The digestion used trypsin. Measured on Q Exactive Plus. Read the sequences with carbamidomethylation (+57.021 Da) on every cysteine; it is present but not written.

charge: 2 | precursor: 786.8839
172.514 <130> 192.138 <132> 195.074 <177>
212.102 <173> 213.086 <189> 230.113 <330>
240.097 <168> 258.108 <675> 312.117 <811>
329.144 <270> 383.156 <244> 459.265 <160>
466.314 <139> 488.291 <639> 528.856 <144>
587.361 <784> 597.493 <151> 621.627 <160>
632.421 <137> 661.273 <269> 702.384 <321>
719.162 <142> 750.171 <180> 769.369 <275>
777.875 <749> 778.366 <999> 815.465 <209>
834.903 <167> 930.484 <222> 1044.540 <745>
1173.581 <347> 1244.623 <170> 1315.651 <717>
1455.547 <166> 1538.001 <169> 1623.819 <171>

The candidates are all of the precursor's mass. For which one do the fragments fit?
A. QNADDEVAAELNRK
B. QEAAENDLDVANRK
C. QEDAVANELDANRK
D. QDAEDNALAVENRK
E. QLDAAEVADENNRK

B fits best. Matches (b and y ions) = 0 for A, 11 for B, 3 for C, 0 for D and 0 for E.

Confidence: high, 99%
Fragment matches: 778.37 precursor-NH3++, 312.12 b3-NH3, 587.36 y5, 777.88 precursor-H2O++, 1044.54 y9, 1315.65 y12, 258.11 b2, 488.29 y4, 1173.58 y10, 230.11 a2, 702.38 y6, 329.14 b3, 383.16 b4-NH3, 930.48 y8, 815.47 y7, 1244.62 y11, 240.10 b2-H2O